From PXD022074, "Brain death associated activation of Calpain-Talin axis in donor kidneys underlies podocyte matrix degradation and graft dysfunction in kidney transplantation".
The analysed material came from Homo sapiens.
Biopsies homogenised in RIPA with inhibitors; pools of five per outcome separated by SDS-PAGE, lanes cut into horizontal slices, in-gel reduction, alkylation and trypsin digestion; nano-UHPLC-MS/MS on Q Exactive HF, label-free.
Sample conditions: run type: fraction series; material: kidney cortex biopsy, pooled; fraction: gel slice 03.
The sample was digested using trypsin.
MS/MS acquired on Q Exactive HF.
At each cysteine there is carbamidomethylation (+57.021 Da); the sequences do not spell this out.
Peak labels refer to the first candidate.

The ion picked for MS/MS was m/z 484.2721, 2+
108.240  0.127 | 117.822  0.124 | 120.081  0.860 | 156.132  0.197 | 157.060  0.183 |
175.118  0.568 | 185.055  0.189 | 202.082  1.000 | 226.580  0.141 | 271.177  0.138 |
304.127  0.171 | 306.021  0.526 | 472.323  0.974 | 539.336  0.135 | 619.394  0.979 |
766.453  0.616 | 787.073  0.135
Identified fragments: 175.118 (y1 +R) | 472.323 (y4 +AII) | 619.394 (y5 +F) | 766.453 (y6 +F) | 202.082 (b2 +SN) | 271.177 (y2-NH3) | 185.055 (b2-NH3) | 120.081 (imm(F))
Interpretation: SNFFAIIR, probability 99%
Chemical formula: C46H70N12O11
Calculated monoisotopic mass: 966.5287 Da
Mass error: +1.0 ppm
Source protein: Nesprin-2 (SYNE2, Q8WXH0)
Location: 2837-2844
Species: Homo sapiens
Neutral mass: 966.530 Da